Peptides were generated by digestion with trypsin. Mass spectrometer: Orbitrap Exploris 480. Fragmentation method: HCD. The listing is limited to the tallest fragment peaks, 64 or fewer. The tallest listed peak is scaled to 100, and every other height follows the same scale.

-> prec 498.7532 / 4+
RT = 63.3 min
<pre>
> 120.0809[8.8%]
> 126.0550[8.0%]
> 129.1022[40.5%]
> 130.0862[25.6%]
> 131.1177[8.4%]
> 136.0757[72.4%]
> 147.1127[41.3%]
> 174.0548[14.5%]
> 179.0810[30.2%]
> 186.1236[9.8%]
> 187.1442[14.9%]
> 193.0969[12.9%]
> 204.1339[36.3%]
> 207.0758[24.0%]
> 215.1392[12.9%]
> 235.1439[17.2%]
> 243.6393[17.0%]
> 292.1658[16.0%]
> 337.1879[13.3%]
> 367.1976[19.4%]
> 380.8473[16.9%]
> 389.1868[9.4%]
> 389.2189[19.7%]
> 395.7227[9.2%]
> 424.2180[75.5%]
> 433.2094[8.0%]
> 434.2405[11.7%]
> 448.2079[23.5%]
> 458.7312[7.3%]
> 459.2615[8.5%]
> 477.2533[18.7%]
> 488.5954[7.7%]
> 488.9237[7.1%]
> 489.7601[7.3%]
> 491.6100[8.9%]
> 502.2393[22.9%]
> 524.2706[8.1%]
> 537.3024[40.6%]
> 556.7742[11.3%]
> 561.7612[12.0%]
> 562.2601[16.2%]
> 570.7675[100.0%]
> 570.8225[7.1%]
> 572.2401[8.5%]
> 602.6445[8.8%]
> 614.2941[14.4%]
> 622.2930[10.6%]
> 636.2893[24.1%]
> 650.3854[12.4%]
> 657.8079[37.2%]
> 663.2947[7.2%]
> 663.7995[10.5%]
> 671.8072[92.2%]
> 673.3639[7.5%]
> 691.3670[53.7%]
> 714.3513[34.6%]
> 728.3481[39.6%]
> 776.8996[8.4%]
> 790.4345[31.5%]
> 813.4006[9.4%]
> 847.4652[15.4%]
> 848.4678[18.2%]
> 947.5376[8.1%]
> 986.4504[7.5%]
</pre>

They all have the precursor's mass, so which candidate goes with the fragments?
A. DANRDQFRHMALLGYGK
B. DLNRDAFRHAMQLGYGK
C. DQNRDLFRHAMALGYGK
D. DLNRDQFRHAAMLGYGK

DANRDQFRHMALLGYGK, listed as A. Ion matches (b and y): 16 for A, 8 for B, 7 for C and 8 for D.

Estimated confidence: 0.99
Fragment annotation: 120.08 Imm-F; 129.10 y1-H2O; 130.09 y1-NH3; 136.08 Imm-Y; 147.11 y1; 186.12 y2-H2O; 204.13 y2; 367.20 y3; 380.85 b9³⁺; 424.22 y4; 448.21 b11³⁺; 502.24 b8²⁺; 537.30 y5; 561.76 b9-H2O²⁺; 562.26 b9-NH3²⁺; 570.77 b9²⁺; 572.24 b5; 602.64 y15³⁺; 636.29 b10²⁺; 650.39 y6; 663.29 b11-NH3²⁺; 663.80 b11-NH3²⁺ isotope; 671.81 b11²⁺; 728.35 b12²⁺; 813.40 b14²⁺; 986.45 b8-NH3